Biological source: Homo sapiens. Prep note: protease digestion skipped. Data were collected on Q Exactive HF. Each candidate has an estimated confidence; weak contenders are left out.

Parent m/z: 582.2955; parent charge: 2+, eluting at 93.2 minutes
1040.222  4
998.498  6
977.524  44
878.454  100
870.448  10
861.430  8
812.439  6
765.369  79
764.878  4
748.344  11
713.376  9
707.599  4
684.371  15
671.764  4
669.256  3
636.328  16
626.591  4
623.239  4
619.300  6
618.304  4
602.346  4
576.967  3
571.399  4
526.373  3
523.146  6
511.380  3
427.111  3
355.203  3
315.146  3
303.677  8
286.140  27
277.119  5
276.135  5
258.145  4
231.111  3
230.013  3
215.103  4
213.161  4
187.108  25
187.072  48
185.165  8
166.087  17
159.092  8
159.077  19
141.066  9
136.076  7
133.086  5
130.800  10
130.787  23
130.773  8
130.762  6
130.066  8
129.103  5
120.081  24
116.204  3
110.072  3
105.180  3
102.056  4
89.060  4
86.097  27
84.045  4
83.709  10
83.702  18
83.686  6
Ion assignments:
166.087  y1
636.328  y4
765.369  y5
878.454  y6
977.524  y7
187.072  b2
286.140  b3
684.371  b6
870.448  b7
276.135  y2-H2O
277.119  y2-NH3
619.300  y4-NH3
748.344  y5-NH3
861.430  y6-NH3
159.077  a2
258.145  a3
185.165  internal-VL-CO
213.161  internal-VL
315.146  internal-WQ
84.045  imm. E-H2O
86.097  imm. L/I
102.056  imm. E
120.081  imm. F
159.092  imm. W
Candidate sequences: {"GEVLERWQF": 0.99}
PTMs: none
Theoretical neutral mass: 1162.5771 Da
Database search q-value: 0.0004
Neutral mass: 1162.576 Da
Order not fixed by the main ion series: G1-E2